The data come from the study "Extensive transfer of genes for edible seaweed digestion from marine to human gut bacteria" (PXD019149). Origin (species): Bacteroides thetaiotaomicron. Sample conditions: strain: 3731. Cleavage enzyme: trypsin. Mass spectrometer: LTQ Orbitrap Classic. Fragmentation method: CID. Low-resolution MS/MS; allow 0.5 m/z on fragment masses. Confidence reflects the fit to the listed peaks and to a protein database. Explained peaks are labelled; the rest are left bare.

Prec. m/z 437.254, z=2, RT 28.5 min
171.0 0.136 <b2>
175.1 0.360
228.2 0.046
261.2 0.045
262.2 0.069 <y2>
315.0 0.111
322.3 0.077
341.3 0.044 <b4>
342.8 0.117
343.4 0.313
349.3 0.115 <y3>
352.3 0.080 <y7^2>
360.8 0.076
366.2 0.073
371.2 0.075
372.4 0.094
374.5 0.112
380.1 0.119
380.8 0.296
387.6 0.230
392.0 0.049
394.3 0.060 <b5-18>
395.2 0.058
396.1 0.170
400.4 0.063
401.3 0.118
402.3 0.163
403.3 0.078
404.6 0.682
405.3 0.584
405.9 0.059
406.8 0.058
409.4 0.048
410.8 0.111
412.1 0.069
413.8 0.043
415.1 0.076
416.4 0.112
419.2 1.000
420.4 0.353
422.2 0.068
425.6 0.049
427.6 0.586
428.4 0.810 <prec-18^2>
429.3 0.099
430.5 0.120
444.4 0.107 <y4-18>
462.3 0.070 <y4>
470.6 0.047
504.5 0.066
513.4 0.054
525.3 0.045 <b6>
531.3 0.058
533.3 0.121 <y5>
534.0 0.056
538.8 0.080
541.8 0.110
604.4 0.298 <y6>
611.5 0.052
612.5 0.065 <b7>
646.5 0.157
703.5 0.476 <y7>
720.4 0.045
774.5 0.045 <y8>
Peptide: VAVAALSDK
Reliability: secure
Other candidates: none
Modified residues: none; Chemical formula: C38H68N10O13; Theoretical neutral mass: 872.4967 Da; Intensity explained: 25%; Cleavages seen: 7 of 8; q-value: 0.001; Observed mass: 872.493 Da; Residues the ladder does not order: D8-K9